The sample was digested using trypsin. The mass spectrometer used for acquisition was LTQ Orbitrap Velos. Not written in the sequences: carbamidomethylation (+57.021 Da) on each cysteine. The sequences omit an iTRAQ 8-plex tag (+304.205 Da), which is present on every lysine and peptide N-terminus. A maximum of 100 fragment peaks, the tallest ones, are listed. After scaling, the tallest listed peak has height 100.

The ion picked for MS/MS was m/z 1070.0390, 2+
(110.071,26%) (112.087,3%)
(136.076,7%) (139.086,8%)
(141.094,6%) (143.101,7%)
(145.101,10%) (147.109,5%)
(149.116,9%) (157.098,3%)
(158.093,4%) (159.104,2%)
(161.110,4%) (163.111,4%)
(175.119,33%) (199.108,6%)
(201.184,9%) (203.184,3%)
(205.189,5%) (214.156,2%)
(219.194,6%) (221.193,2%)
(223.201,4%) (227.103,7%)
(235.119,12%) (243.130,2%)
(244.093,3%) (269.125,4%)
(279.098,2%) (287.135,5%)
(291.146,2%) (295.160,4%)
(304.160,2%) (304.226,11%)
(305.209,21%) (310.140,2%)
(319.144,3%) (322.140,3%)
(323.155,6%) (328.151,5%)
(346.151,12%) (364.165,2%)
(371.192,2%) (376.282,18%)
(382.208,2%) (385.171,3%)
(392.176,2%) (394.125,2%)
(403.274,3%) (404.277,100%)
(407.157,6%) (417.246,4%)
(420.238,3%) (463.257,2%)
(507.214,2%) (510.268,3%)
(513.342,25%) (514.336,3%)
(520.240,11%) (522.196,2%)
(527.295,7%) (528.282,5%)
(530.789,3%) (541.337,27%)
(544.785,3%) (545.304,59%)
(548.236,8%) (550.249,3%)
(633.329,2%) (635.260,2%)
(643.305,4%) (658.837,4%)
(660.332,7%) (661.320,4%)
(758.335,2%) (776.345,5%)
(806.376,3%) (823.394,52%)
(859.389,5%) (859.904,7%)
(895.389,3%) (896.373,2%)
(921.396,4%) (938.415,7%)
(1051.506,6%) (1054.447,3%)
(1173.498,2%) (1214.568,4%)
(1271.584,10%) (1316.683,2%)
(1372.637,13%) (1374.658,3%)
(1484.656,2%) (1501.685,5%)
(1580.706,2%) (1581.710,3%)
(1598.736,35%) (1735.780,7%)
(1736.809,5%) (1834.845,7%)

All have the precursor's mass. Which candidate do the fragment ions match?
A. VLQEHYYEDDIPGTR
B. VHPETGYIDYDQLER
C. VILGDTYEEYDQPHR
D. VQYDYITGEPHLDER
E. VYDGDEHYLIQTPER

Candidate B, VHPETGYIDYDQLER.

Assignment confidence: 0.99
Matched peaks:
175.119 y(1)
304.160 y(2)
417.246 y(3)
545.304 y(4)
660.332 y(5)
823.394 y(6)
938.415 y(7)
1051.506 y(8)
1214.568 y(9)
1271.584 y(10)
1372.637 y(11)
1501.685 y(12)
1598.736 y(13)
1735.780 y(14)
404.277 b(1)
541.337 b(2)
544.785 b(7)++
1316.683 b(9)
658.837 b(9)++
158.093 y(1)-NH3
287.135 y(2)-NH3
527.295 y(4)-H2O
528.282 y(4)-NH3
643.305 y(5)-NH3
806.376 y(6)-NH3
921.396 y(7)-NH3
1484.656 y(12)-NH3
1580.706 y(13)-H2O
1581.710 y(13)-NH3
859.389 y(14)-H2O++
376.282 a(1)
513.342 a(2)
199.108 internal-PE-CO
227.103 internal-PE
235.119 internal-HP
244.093 internal-DQ
279.098 internal-DY
310.140 internal-PET-H2O
322.140 internal-TGY
328.151 internal-PET
371.192 internal-QLE
385.171 internal-PETG
394.125 internal-DYD
407.157 internal-YDQ
520.240 internal-YDQL
548.236 internal-PETGY
661.320 internal-PETGYI
110.071 imm H
112.087 imm R-NH3
136.076 imm Y